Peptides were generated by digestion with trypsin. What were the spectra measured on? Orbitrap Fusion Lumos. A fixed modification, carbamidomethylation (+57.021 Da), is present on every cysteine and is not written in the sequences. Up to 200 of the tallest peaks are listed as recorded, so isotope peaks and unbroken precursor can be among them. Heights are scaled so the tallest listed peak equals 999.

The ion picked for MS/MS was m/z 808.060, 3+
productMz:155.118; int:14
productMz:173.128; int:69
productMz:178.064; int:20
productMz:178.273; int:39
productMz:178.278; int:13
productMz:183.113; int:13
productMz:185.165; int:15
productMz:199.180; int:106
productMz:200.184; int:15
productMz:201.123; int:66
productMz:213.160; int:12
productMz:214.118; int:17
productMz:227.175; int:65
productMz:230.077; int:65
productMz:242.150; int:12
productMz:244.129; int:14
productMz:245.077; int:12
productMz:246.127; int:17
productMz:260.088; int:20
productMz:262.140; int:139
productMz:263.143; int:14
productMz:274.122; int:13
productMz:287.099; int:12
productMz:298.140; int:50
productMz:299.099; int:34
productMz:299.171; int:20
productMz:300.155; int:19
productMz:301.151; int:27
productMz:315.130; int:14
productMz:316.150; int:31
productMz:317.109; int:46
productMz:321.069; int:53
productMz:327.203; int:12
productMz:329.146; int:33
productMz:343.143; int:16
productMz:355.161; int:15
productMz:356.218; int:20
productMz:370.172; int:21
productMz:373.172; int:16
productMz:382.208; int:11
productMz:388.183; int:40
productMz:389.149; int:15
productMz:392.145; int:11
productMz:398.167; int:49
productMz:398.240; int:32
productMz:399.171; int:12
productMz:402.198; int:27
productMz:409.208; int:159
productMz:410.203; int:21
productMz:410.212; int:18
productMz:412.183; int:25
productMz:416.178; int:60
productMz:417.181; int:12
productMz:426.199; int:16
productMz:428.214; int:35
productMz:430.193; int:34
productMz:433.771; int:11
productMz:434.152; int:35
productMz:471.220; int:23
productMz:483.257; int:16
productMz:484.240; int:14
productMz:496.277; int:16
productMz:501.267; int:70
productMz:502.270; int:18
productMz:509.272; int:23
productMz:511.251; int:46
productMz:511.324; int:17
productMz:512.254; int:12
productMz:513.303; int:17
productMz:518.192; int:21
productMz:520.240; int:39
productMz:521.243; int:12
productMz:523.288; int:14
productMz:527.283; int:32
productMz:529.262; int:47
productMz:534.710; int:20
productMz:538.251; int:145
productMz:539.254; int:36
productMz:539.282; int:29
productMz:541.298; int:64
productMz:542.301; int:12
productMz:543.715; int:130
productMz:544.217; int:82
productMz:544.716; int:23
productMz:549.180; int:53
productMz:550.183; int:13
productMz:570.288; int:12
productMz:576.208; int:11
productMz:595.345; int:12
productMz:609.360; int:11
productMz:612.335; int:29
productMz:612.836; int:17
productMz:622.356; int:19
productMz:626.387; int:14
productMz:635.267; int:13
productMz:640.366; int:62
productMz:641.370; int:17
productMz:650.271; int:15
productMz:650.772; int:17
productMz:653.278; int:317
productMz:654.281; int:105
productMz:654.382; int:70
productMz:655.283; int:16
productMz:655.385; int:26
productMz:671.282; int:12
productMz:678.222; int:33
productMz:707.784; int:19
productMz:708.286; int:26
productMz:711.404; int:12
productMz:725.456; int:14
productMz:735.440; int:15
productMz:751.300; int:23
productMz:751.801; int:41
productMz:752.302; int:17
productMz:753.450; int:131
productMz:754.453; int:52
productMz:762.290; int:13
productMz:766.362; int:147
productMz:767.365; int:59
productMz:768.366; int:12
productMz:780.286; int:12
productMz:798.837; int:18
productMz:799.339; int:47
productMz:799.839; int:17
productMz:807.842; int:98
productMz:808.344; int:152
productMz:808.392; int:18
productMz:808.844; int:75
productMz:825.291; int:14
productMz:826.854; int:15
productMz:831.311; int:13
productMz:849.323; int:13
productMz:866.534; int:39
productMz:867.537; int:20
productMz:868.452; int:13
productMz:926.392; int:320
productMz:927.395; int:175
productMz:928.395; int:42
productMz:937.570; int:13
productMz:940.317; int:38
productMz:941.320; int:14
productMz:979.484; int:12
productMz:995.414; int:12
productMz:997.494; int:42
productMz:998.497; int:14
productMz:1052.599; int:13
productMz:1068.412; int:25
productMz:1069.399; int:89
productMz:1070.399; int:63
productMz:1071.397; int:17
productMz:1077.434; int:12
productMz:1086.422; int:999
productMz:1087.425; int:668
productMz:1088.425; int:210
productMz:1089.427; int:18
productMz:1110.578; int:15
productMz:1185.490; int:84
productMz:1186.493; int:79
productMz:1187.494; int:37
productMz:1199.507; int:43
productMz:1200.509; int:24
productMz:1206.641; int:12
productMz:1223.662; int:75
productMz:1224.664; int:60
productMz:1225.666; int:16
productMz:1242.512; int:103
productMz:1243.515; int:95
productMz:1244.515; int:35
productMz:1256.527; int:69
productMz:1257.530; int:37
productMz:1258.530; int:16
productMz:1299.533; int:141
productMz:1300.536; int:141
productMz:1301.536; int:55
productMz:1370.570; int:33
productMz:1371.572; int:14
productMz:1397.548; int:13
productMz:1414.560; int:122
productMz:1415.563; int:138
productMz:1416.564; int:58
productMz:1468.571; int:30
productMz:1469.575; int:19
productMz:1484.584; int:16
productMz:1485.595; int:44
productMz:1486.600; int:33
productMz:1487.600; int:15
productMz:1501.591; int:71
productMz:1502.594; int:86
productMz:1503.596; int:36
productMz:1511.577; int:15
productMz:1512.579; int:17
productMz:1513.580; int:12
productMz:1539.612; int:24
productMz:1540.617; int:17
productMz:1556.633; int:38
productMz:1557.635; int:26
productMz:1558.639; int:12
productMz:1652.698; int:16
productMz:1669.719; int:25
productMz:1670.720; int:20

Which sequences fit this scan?
ILEGGALVLADNGICCIDEFDK (0.99)

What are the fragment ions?
185.165 = internal-LV-CO | 199.180 = a2 | 200.184 = a2 isotope | 213.160 = internal-LV | 227.175 = b2 | 230.077 = internal-DN | 242.150 = internal-GAL | 244.129 = y2-H2O | 245.077 = internal-DE | 246.127 = internal-IC-CO | 262.140 = y2 | 263.143 = y2 isotope | 274.122 = internal-IC | 287.099 = internal-DNG | 299.171 = internal-GGAL | 300.155 = internal-LEG | 315.130 = internal-EGGA | 321.069 = internal-CC | 356.218 = b3 | 389.149 = internal-CID | 392.145 = internal-DEF | 409.208 = y3 | 410.212 = y3 isotope | 434.152 = internal-ICC | 513.303 = a6 | 518.192 = internal-CIDE | 520.240 = y4-H2O | 521.243 = y4-H2O isotope | 523.288 = b6-H2O | 534.710 = y8-H2O(2+) | 538.251 = y4 | 539.254 = y4 isotope | 541.298 = b6 | 542.301 = b6 isotope | 543.715 = y8(2+) | 544.217 = y8(2+) isotope | 544.716 = y8(2+) 2nd isotope | 549.180 = internal-CCID | 550.183 = internal-CCID isotope | 626.387 = a7 | 635.267 = y5-H2O | 653.278 = y5 | 654.281 = y5 isotope | 654.382 = b7 | 655.283 = y5 2nd isotope | 655.385 = b7 isotope | 725.456 = a8 | 735.440 = b8-H2O | 753.450 = b8 | 754.453 = b8 isotope | 766.362 = y6 | 767.365 = y6 isotope | 768.366 = y6 2nd isotope | 826.854 = y14-NH3(2+) | 866.534 = b9 | 867.537 = b9 isotope | 926.392 = y7 | 927.395 = y7 isotope | 928.395 = y7 2nd isotope | 937.570 = b10 | 1052.599 = b11 | 1068.412 = y8-H2O | 1069.399 = y8-NH3 | 1070.399 = y8-NH3 isotope | 1071.397 = y8-NH3 2nd isotope | 1086.422 = y8 | 1087.425 = y8 isotope | 1088.425 = y8 2nd isotope | 1089.427 = y8 3rd isotope | 1199.507 = y9 | 1200.509 = y9 isotope | 1206.641 = b13-NH3 | 1223.662 = b13 | 1224.664 = b13 isotope | 1225.666 = b13 2nd isotope | 1256.527 = y10 | 1257.530 = y10 isotope | 1258.530 = y10 2nd isotope | 1370.570 = y11 | 1371.572 = y11 isotope | 1468.571 = y12-NH3 | 1469.575 = y12-NH3 isotope | 1485.595 = y12 | 1486.600 = y12 isotope | 1487.600 = y12 2nd isotope | 1539.612 = y13-NH3 | 1540.617 = y13-NH3 isotope | 1556.633 = y13 | 1557.635 = y13 isotope | 1558.639 = y13 2nd isotope | 1652.698 = y14-NH3 | 1669.719 = y14 | 1670.720 = y14 isotope

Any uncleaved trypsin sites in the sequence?
Count: 0.

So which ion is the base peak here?
Identity of m/z 1086.422: y8 - the last 8 residues (CCIDEFDK), charge 1+.